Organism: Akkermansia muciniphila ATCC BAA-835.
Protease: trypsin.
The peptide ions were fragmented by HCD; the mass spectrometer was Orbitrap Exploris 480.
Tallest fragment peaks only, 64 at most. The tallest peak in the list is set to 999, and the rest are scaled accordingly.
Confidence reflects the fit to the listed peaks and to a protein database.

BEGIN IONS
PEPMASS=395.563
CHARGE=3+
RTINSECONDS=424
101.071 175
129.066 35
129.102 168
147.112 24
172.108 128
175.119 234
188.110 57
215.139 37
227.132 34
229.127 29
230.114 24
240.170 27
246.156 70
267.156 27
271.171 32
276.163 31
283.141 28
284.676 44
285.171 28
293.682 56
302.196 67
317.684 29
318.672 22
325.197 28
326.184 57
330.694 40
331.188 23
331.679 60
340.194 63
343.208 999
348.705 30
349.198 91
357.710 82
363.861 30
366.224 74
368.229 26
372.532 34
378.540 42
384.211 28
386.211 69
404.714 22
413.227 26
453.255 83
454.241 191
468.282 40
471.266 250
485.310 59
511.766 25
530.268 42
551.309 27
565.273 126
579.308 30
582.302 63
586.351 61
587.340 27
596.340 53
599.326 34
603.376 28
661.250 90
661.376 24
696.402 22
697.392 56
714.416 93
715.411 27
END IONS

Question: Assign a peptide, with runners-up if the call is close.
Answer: KKLDTQQPAR
ID confidence: very high, 99%
Other contenders: none

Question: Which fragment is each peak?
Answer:
- Imm-Q, 101.07
- b2 2+, 129.10
- y3 2+, 172.11
- y1, 175.12
- y2-NH3, 229.13
- int. TQ, 230.11
- b2-NH3, 240.17
- y2, 246.16
- b5-H2O 2+, 284.68
- b5-NH3 2+, 285.17
- b5 2+, 293.68
- y3-H2O, 325.20
- y3-NH3, 326.18
- y3, 343.21
- b6-H2O 2+, 348.71
- b6-NH3 2+, 349.20
- b6 2+, 357.71
- b7-NH3 2+, 413.23
- y4-H2O, 453.26
- y4-NH3, 454.24
- b4-NH3, 468.28
- y4, 471.27
- b4, 485.31
- y5-NH3, 582.30
- b5, 586.35
- y5, 599.33
- b6-H2O, 696.40
- b6-NH3, 697.39
- b6, 714.42

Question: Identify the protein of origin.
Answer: NADH-quinone oxidoreductase subunit B (nuoB, B2UPT6), residues 160 to 169.